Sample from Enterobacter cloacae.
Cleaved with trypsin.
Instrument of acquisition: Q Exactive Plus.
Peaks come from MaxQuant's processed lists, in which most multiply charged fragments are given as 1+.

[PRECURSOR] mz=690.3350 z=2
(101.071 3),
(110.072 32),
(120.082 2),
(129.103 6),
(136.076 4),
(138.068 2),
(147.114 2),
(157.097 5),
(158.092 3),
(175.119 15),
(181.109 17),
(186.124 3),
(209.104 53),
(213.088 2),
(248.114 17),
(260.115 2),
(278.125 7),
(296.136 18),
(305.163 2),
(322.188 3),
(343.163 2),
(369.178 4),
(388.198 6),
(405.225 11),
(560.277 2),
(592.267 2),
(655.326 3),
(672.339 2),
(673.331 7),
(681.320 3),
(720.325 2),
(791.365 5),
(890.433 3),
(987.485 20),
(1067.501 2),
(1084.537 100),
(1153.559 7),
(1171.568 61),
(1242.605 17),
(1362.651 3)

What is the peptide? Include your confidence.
{"HASPPVAQAWC(cam)R": 0.99}

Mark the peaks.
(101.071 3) imm. Q,
(110.072 32) imm. H,
(120.082 2) unassigned,
(129.103 6) unassigned,
(136.076 4) unassigned,
(138.068 2) unassigned,
(147.114 2) unassigned,
(157.097 5) unassigned,
(158.092 3) y1-NH3,
(175.119 15) y1,
(181.109 17) a2,
(186.124 3) unassigned,
(209.104 53) b2,
(213.088 2) unassigned,
(248.114 17) unassigned,
(260.115 2) unassigned,
(278.125 7) b3-H2O,
(296.136 18) b3,
(305.163 2) unassigned,
(322.188 3) unassigned,
(343.163 2) unassigned,
(369.178 4) unassigned,
(388.198 6) unassigned,
(405.225 11) unassigned,
(560.277 2) unassigned,
(592.267 2) y4,
(655.326 3) unassigned,
(672.339 2) unassigned,
(673.331 7) unassigned,
(681.320 3) unassigned,
(720.325 2) y5,
(791.365 5) y6,
(890.433 3) y7,
(987.485 20) y8,
(1067.501 2) y9-NH3,
(1084.537 100) y9,
(1153.559 7) y10-H2O,
(1171.568 61) y10,
(1242.605 17) y11,
(1362.651 3) unassigned

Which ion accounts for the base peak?
Ion y9 is the peak at m/z 1084.537: the last 9 residues (PPVAQAWCR), charge 1+.

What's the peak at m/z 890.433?
At m/z 890.433 the ion is y7, which denotes the last 7 residues (VAQAWCR), charge 1+.